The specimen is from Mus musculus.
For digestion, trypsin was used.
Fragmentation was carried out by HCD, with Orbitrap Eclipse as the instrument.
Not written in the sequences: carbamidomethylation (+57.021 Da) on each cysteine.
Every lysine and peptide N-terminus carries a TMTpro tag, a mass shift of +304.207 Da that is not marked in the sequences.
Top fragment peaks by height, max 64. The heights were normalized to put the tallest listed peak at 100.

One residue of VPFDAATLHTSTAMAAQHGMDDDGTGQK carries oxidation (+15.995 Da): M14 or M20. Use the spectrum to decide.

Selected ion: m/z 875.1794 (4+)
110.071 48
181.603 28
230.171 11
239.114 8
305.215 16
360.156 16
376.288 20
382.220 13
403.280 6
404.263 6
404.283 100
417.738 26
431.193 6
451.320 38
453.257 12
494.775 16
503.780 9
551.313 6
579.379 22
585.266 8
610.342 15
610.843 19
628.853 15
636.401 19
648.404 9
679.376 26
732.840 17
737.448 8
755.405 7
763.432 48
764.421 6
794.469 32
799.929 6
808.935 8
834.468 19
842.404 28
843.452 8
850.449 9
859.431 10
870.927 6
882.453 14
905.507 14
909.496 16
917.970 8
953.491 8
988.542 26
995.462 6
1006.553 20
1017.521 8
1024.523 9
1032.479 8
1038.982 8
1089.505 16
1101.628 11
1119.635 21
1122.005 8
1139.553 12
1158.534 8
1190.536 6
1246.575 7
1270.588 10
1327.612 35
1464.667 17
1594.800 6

The fragment evidence, y11^2 at 732.840, y10 at 1327.612 and y11 at 1464.667, agrees with M14 but not with M20. Position of the modification: M14. Written out: VPFDAATLHTSTAM[Oxidation]AAQHGMDDDGTGQK.

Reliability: high
Annotated peaks:
  110.071 immonium H
  239.114 internal HT
  305.215 intact tag
  360.156 internal PFD
  376.288 a1
  404.283 b1
  431.193 internal PFDA
  451.320 y1
  579.379 y2
  628.853 b9^2
  636.401 y3
  648.404 b3
  679.376 b10^2
  732.840 y11^2
  737.448 y4
  763.432 b4
  794.469 y5
  799.929 b13-H2O^2
  808.935 b13^2
  834.468 b5
  870.927 parent-NH3^4
  882.453 b14^2
  905.507 b6
  909.496 y6
  917.970 b15^2
  953.491 b16^2
  988.542 b7-H2O
  1006.553 b7
  1017.521 b17^2
  1024.523 y7
  1101.628 b8-H2O
  1119.635 b8
  1139.553 y8
  1246.575 y21^2
  1270.588 y9
  1327.612 y10
  1464.667 y11